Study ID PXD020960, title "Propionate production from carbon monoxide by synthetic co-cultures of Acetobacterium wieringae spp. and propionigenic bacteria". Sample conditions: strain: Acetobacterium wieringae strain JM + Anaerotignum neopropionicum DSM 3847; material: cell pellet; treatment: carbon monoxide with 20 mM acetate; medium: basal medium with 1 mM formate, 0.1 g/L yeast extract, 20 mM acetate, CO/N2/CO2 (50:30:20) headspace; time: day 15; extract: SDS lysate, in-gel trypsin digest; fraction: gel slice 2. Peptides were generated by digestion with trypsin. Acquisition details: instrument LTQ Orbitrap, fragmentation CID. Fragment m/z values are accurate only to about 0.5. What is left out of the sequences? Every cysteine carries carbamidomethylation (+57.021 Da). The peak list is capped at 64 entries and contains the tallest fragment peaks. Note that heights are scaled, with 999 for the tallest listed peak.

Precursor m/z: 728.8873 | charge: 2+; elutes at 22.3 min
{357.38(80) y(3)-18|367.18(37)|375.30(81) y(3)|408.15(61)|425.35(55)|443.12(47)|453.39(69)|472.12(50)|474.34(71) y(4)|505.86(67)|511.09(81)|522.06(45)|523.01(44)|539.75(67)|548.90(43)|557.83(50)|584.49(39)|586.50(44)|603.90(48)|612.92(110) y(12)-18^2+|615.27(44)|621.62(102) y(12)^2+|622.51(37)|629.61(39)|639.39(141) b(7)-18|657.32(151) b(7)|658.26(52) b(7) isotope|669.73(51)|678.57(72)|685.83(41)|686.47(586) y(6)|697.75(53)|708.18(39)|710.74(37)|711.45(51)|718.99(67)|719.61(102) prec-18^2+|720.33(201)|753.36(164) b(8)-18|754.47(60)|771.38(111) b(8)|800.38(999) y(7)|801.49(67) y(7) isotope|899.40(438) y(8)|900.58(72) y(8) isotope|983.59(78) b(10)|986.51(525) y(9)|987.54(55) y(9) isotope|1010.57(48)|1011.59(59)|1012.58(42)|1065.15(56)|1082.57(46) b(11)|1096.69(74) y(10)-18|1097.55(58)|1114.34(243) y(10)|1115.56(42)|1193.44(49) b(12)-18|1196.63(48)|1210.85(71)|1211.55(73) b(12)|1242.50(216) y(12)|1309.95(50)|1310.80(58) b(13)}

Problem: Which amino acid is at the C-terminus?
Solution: Lysine, K.

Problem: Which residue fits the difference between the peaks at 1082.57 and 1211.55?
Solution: Measured gap 128.98 versus residue mass 129.04: a match to glutamate (E).

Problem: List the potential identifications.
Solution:
* TLGAQSVNPDVEVK - 0.99